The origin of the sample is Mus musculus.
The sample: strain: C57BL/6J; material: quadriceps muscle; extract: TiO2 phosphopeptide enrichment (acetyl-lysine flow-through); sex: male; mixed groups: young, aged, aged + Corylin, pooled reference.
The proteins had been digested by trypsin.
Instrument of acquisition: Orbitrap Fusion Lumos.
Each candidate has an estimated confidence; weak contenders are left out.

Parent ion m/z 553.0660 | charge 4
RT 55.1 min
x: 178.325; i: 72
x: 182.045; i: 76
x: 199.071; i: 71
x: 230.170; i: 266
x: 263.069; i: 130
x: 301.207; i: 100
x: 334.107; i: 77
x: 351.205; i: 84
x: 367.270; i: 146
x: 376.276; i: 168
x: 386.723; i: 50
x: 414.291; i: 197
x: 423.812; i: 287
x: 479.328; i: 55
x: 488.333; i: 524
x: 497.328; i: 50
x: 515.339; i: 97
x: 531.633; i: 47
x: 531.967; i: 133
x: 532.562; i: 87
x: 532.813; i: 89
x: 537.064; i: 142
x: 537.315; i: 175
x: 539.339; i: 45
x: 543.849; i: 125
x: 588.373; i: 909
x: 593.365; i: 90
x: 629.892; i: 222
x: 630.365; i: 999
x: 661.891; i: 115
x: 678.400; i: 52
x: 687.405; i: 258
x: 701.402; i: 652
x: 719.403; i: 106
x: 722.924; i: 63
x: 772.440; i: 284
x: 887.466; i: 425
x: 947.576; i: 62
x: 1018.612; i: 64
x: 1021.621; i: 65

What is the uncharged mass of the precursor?
The m/z less the proton mass (1.00728), all multiplied by 4, is 2208.235 Da.

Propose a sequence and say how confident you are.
{"(+229.16)-AITDAAMMAEELK(+229.16)K(+229.16)": "probable, 90%"}

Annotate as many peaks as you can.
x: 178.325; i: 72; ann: n/a
x: 182.045; i: 76; ann: n/a
x: 199.071; i: 71; ann: n/a
x: 230.170; i: 266; ann: intact tag
x: 263.069; i: 130; ann: n/a
x: 301.207; i: 100; ann: b(1)+
x: 334.107; i: 77; ann: n/a
x: 351.205; i: 84; ann: n/a
x: 367.270; i: 146; ann: y(2)++
x: 376.276; i: 168; ann: y(1)+
x: 386.723; i: 50; ann: n/a
x: 414.291; i: 197; ann: b(2)+
x: 423.812; i: 287; ann: y(3)++
x: 479.328; i: 55; ann: y(4)-H2O++
x: 488.333; i: 524; ann: y(4)++
x: 497.328; i: 50; ann: b(3)-H2O+
x: 515.339; i: 97; ann: b(3)+
x: 531.633; i: 47; ann: n/a
x: 531.967; i: 133; ann: n/a
x: 532.562; i: 87; ann: n/a
x: 532.813; i: 89; ann: n/a
x: 537.064; i: 142; ann: n/a
x: 537.315; i: 175; ann: n/a
x: 539.339; i: 45; ann: n/a
x: 543.849; i: 125; ann: y(5)-H2O++
x: 588.373; i: 909; ann: y(6)++
x: 593.365; i: 90; ann: n/a
x: 629.892; i: 222; ann: n/a
x: 630.365; i: 999; ann: b(4)+
x: 661.891; i: 115; ann: n/a
x: 678.400; i: 52; ann: n/a
x: 687.405; i: 258; ann: n/a
x: 701.402; i: 652; ann: b(5)+
x: 719.403; i: 106; ann: n/a
x: 722.924; i: 63; ann: n/a
x: 772.440; i: 284; ann: b(6)+
x: 887.466; i: 425; ann: n/a
x: 947.576; i: 62; ann: n/a
x: 1018.612; i: 64; ann: n/a
x: 1021.621; i: 65; ann: n/a

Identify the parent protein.
Myosin-2 (Myh2, G3UW82), residues 1765 to 1778 (shared; other genes: 8).

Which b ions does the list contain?
b1, b2, b3, b4, b5 and b6.

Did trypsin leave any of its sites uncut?
Count: 1. Location: after K13.